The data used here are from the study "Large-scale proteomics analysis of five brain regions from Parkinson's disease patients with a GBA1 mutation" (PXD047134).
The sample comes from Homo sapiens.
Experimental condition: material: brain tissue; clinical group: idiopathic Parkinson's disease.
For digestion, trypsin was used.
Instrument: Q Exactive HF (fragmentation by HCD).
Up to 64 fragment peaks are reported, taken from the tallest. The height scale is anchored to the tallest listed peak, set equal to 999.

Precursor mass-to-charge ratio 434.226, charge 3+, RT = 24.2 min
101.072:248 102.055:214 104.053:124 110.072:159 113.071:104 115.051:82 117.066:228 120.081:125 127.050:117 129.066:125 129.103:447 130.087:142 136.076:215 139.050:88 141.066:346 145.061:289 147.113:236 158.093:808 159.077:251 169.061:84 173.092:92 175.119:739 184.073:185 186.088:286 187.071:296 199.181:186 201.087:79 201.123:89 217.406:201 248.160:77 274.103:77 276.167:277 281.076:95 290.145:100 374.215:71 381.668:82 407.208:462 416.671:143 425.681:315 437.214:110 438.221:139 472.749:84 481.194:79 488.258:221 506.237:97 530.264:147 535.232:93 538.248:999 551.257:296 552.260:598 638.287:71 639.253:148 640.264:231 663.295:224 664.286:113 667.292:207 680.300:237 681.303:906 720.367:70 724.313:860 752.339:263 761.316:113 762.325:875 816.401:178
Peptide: GAIDKDNVNQAR (confidence 99%)
Mods: none
Molecular formula: C52H89N19O20
Matched intensity: 20%
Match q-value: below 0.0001
Protein match: Paraneoplastic antigen Ma1 (PNMA1, Q8ND90)
Residues whose order the peaks leave open: G1-A2, D6-V8, Q10-A11
Fragment annotation: 158.093 y(1)-17 | 175.119 y(1) | 407.208 b(8)(2+) | 101.072 a(2) | 488.258 y(4) | 816.401 y(7) | 530.264 y(9)(2+) | 129.066 b(2) | 472.749 y(8)(2+) | 374.215 y(3)